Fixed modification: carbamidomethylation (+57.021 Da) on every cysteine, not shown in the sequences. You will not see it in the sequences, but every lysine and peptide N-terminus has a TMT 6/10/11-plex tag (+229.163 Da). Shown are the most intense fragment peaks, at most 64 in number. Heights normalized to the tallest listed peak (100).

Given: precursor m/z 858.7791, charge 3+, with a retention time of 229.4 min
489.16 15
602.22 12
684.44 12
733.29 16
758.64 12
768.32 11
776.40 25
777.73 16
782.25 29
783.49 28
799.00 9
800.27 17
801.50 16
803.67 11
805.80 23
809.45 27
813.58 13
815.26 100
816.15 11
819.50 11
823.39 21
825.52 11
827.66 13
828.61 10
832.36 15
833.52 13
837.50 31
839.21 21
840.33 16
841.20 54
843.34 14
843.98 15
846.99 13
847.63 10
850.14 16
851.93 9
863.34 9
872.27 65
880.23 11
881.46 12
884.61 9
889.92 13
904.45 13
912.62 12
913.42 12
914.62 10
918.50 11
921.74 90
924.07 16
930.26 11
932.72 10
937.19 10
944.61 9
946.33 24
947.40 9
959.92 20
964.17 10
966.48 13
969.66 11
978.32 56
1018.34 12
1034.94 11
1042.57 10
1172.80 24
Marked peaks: y6 (733.29), y7 +V (832.36), b5 (684.44), b7 +VT (884.61), b9 +GT (1042.57), b13(2+) (758.64), b15(2+) +QV (872.27), b16(2+) +V (921.74), b17(2+) +L (978.32), b18(2+) +N (1034.94), b20(2+) +CD (1172.80), y5-18 (602.22)
Ranking:
* AVGNIVTGTDEQTQVVLNCDVL (90%)
Chemical formula: C106[13C]4H185N28[15N]O39S; Explained intensity: 27%; Bonds covered: 9 of 21; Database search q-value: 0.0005; Protein match: Importin subunit alpha (Kpna3, Q56R18); Residues: 307-328; Taxon: Rattus norvegicus

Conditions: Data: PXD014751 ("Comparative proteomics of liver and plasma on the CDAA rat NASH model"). Sample origin: Rattus norvegicus. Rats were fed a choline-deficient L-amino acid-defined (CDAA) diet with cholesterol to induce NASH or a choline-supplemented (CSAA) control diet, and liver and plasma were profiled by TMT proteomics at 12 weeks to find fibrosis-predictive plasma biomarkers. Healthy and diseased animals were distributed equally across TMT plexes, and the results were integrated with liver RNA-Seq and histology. Sample details: strain: Han Wistar (RjHan:WI); time: 12 weeks on diet; diet: CDAA and CSAA animals mixed in one TMT plex. The peptides result from digestion with trypsin. Note that the data were acquired on Orbitrap Fusion Lumos with CID fragmentation. Fragment masses are of low resolution, good to about 0.5 m/z.